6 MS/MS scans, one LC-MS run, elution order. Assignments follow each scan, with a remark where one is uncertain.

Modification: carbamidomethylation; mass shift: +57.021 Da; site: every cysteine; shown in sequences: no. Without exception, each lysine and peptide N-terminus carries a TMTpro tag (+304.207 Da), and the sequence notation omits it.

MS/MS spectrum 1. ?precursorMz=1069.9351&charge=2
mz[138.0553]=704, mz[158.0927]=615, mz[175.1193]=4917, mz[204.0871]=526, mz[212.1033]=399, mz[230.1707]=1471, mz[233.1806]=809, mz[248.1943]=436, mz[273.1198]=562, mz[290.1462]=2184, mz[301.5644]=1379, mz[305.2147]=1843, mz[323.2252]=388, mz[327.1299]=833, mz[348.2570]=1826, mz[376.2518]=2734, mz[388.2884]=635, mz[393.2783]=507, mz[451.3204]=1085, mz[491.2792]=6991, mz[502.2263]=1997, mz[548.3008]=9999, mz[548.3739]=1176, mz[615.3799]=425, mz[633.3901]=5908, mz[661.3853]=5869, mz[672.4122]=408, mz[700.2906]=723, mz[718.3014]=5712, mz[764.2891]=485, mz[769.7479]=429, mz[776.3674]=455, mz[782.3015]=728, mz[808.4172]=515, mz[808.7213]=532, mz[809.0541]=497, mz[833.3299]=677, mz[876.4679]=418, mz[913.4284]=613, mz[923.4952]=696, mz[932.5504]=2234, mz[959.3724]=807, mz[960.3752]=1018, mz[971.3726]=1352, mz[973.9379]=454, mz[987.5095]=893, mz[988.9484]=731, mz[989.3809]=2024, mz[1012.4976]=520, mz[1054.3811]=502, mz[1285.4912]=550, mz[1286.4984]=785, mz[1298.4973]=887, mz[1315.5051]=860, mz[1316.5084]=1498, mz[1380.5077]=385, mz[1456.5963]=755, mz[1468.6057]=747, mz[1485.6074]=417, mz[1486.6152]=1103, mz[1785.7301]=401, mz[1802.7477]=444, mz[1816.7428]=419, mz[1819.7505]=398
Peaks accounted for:
  548.30 b3
  491.28 b2
  633.39 a4
  661.39 b4
  718.30 y6-CH4SO
  175.12 y1
  376.25 b1
  290.15 y2
  502.23 y4-CH4SO
  305.21 cleaved tag
  348.26 a1
  987.51 b7
  327.13 int(PND)
  782.30 y6
  833.33 y7-CH4SO
  158.09 y1-NH3
  273.12 y2-NH3
  764.29 y6-H2O
  212.10 int(PN)
Proposed sequence: ADGIPNDS(ph)SDSEM(ox)EDR via the M+1 peak
Estimated confidence: low, 55%
Close rivals: ADGIPNDSS(ph)DSEM(ox)EDR via the M+1 peak (very low, 30%); ADGIPNDSSDS(ph)EM(ox)EDR via the M+1 peak (very low, 10%)
From protein: 3'-5' RNA helicase YTHDC2 (Ythdc2, B2RR83)

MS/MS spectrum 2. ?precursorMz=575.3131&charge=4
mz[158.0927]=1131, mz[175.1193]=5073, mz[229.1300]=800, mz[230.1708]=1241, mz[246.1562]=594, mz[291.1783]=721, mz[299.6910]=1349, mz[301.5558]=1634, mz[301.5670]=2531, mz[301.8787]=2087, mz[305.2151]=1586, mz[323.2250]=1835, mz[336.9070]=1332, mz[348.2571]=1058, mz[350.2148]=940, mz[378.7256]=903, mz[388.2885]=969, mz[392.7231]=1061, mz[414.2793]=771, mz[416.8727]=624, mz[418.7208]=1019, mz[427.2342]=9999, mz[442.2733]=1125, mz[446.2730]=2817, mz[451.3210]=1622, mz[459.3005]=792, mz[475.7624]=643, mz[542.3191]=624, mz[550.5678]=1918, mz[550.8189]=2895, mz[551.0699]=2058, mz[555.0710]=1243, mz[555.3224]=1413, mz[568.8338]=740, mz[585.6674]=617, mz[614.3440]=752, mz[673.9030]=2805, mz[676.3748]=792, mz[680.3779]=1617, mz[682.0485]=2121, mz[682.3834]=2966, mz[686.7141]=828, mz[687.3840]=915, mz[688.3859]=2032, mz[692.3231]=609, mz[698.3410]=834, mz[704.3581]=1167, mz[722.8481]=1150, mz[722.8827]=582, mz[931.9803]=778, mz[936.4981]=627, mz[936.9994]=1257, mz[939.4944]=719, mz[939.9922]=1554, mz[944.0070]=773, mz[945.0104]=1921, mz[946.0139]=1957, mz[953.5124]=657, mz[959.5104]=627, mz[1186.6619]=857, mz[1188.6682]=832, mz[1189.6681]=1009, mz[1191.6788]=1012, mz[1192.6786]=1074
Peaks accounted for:
  427.23 b5-H3PO4++
  175.12 y1
  550.82 parent-H3PO4++++ iso1
  446.27 y4
  673.90 y9++
  551.07 parent-H3PO4++++ iso2
  550.57 parent-H3PO4++++
  305.22 cleaved tag
  299.69 b2++
  704.36 y6
  158.09 y1-NH3
  442.27 b1
  392.72 b4++
  229.13 y2-NH3
  414.28 a1
  568.83 y7++
  291.18 b2-NH3++
  475.76 b6-H3PO4++
  246.16 y2
Proposed sequence: HREGS(ph)PLKEESLAR via the M+1 peak
Estimated confidence: high, 99%
Mods: phosphorylation on S5; Chemical formula: C83[13C]14H164N25[15N]4O32P; Backbone bonds with an ion: 9 of 13; From protein: Ermin (Ermn, Q5EBJ4); Residues whose order the peaks leave open: E3-G4, P6-L7, S11-L12

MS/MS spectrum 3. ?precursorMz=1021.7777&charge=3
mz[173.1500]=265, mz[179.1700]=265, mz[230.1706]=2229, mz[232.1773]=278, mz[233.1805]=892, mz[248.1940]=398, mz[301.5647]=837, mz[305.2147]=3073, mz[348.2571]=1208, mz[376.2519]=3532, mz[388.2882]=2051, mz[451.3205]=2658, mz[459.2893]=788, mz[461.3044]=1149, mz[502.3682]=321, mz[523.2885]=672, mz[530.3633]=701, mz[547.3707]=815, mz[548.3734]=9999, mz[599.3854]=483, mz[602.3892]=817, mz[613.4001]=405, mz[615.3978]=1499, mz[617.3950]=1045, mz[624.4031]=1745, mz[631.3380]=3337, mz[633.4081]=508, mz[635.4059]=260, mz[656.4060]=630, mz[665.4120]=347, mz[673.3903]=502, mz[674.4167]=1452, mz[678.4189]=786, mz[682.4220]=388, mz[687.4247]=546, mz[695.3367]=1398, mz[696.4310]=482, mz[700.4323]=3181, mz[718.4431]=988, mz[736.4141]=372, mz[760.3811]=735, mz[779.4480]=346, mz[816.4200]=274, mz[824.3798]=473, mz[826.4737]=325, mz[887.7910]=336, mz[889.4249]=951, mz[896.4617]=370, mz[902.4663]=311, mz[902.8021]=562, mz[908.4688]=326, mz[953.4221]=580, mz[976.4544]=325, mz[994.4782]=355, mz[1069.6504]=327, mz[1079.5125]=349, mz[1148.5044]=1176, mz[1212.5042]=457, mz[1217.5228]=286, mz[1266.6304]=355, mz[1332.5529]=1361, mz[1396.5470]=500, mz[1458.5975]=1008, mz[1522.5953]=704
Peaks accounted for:
  548.37 y2
  376.25 b1
  631.34 b4-CH4SO
  305.21 cleaved tag
  451.32 y1
  624.40 y6-H3PO4++
  695.34 b4
  348.26 a1
  1148.50 b9-CH4SO
  617.40 y3-H3PO4
  718.44 y4-H3PO4
  889.42 b6-CH4SO
  459.29 b2-CH4SO
  760.38 b5-CH4SO
  530.36 y2-H2O
  523.29 b2
  953.42 b6
  673.39 y6++
  1396.55 b11-H3PO4
  824.38 b5
  1212.50 b9
  736.41 y8-H3PO4++
  976.45 b7-CH4SO
  816.42 y4
Proposed sequence: AM(ox)GDEESGDS(ph)DGS(ph)PKTS(ph)PK
Estimated confidence: medium, 65%
Close rivals: AM(ox)GDEESGDS(ph)DGS(ph)PKT(ph)SPK (very low, 30%)
From protein: Disks large-associated protein 3 (Dlgap3, Q6PFD5)

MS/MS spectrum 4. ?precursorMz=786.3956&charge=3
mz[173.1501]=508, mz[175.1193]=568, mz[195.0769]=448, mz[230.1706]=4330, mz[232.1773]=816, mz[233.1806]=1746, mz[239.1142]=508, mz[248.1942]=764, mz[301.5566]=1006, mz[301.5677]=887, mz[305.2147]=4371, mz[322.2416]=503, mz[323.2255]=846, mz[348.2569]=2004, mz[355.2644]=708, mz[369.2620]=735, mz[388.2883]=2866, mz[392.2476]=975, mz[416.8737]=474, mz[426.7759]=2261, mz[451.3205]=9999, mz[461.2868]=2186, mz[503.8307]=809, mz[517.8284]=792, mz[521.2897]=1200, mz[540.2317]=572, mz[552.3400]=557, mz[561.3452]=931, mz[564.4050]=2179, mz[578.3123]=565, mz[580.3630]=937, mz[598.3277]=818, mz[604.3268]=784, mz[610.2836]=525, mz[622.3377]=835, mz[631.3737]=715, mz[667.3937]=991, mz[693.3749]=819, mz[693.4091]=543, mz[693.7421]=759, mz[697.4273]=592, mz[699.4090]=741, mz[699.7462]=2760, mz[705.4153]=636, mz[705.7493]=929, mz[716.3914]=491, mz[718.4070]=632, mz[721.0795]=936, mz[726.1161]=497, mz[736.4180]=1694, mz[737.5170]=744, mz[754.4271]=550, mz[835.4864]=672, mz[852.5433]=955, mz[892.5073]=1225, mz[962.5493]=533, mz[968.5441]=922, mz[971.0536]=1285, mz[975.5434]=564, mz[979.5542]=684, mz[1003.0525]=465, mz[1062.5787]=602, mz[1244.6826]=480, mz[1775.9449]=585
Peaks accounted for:
  451.32 y1
  305.21 cleaved tag
  426.78 b2++
  461.29 b3-H3PO4++
  736.42 y4-H3PO4
  892.51 y6-H3PO4
  667.39 y3
  852.54 b2
  580.36 y2
  561.35 b5-H3PO4++
  517.83 b4-H3PO4++
  737.52 b1
  369.26 b1++
  835.49 y5-H3PO4
Proposed sequence: KDS(ph)LSM(ox)GVS(ph)SEK via the M+1 peak
Estimated confidence: fairly high, 95%
Mods: phosphorylation on S3, oxidation on M6 and phosphorylation on S9; Chemical formula: C75[13C]21H167N17[15N]6O37P2S; Backbone bonds with an ion: 5 of 11; From protein: Autophagy-related protein 2 homolog B (Atg2b, Q80XK6); Residues whose order the peaks leave open: S3-S9

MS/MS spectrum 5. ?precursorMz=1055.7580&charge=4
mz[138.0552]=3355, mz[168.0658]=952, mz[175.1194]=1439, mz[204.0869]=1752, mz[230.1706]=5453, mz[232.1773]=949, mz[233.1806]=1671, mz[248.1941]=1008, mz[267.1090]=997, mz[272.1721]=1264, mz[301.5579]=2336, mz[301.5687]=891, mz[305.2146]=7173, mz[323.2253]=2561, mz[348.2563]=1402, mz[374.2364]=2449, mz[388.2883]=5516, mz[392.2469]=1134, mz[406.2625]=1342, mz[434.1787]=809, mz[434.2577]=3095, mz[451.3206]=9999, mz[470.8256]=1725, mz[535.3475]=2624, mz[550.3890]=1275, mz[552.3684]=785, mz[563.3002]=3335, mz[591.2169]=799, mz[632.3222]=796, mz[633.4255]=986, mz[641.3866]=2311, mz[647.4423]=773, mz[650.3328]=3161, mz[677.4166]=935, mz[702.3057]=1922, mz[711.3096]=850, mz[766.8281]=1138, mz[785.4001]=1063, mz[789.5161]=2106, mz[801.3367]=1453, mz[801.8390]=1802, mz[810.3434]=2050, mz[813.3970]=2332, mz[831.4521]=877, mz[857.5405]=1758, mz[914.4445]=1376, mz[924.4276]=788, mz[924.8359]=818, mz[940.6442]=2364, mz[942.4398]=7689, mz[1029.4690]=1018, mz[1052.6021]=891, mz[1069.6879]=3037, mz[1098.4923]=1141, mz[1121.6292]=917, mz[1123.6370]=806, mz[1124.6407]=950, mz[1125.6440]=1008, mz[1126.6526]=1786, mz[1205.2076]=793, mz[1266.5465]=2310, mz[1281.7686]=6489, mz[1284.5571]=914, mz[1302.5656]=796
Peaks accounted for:
  451.32 y1
  942.44 b5
  305.21 cleaved tag
  1281.77 y6
  563.30 b2
  650.33 b3
  434.26 b1
  1069.69 y4
  535.35 y4++
  940.64 y3
  813.40 b4
  641.39 y6++
  857.54 y7++
  470.83 y3++
  914.44 a5
  406.26 a1
  1098.49 b7-H3PO4
  785.40 a4
  1029.47 b6
  267.11 int(EH)
  633.43 int(SLK)
  1284.56 b9-H3PO4
  831.45 int(PDEGK)
  711.31 b10-H3PO4++
  632.32 b3-H2O
  924.43 b5-H2O
Proposed sequence: EESYESS(ph)GEHES(ph)LTM(ox)ESLKPDEGKK via the M+1 peak
Estimated confidence: very low, 30%
Close rivals: EESYESS(ph)GEHESLT(ph)M(ox)ESLKPDEGKK via the M+1 peak (very low, 20%); EESYESS(ph)GEHESLTM(ox)ES(ph)LKPDEGKK via the M+1 peak (very low, 15%); EESYESSGEHES(ph)LT(ph)M(ox)ESLKPDEGKK via the M+1 peak (very low, 10%)

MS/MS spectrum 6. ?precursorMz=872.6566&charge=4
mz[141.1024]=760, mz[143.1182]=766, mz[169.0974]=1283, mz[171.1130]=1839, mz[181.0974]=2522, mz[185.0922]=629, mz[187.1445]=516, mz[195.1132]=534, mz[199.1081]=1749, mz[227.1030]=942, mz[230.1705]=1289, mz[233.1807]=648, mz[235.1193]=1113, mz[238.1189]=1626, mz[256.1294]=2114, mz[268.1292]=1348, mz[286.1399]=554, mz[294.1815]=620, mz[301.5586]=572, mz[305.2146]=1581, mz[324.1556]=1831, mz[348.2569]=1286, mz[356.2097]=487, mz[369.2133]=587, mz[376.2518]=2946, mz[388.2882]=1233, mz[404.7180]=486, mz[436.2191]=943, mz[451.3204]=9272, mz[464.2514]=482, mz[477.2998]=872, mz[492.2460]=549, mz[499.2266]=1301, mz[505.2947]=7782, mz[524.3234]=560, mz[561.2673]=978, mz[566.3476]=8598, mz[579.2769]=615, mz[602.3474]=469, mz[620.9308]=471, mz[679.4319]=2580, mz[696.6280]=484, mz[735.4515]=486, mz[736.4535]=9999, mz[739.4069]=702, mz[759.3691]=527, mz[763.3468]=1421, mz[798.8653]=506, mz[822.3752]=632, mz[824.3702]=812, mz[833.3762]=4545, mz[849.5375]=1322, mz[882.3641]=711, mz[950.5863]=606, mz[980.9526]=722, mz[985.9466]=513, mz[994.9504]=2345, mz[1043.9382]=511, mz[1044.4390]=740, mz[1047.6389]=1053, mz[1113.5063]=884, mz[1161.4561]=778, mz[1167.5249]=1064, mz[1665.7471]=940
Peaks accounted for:
  736.45 y4
  451.32 y1
  566.35 y2
  505.29 b2
  376.25 b1
  679.43 y3
  181.10 int(PT-H2O)
  256.13 int(PAS)
  171.11 int(IG)
  324.16 int(PPE)
  199.11 int(PT)
  238.12 int(PAS-H2O)
  305.21 cleaved tag
  763.35 b11-H3PO4++
  268.13 int(SPT-H2O)
  849.54 y5
  348.26 a1
  169.10 int(PA)
  235.12 int(PH)
  1167.52 b8-H3PO4
  1047.64 y7
  227.10 int(EP)
  477.30 a2
  143.12 int(IG-CO)
  141.10 int(PA-CO)
  1044.44 b16-H3PO4++ iso1
  882.36 b13-H3PO4++
  739.41 b4
  185.09 int(SP)
  579.28 int(PPEPAS)
  950.59 y6
  369.21 int(PTIG)
  524.32 y7++
  286.14 int(SPT)
  492.25 int(PPEPA)
  195.11 int(PP)
  1043.94 b16-H3PO4++
  798.87 b12-H3PO4++
  404.72 b5-H3PO4++
  602.35 b3
Proposed sequence: AEPHS(ph)EDDSRDAS(ph)PPEPASPTIGLDK via the M+1 peak
Estimated confidence: fairly high, 95%
Mods: phosphorylation on S5 and phosphorylation on S13; Chemical formula: C129[13C]14H228N34[15N]4O58P2; Backbone bonds with an ion: 11 of 25; From protein: Sterile alpha motif domain-containing protein 14 (Samd14, Q8K070); Residues whose order the peaks leave open: S5-S19

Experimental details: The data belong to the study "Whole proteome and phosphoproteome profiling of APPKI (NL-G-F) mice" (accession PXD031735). The biological material was derived from Mus musculus. Brain proteome and phosphoproteome of APP knock-in (NL-G-F) mice were profiled with TMT labelling and compared with wild type controls to understand molecular changes in amyloid pathology. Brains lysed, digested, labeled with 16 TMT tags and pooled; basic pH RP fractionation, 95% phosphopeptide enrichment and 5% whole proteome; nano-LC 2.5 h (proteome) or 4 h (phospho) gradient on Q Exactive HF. The enzyme used for digestion was trypsin. The instrument was Q Exactive HF, and the fragmentation method was HCD.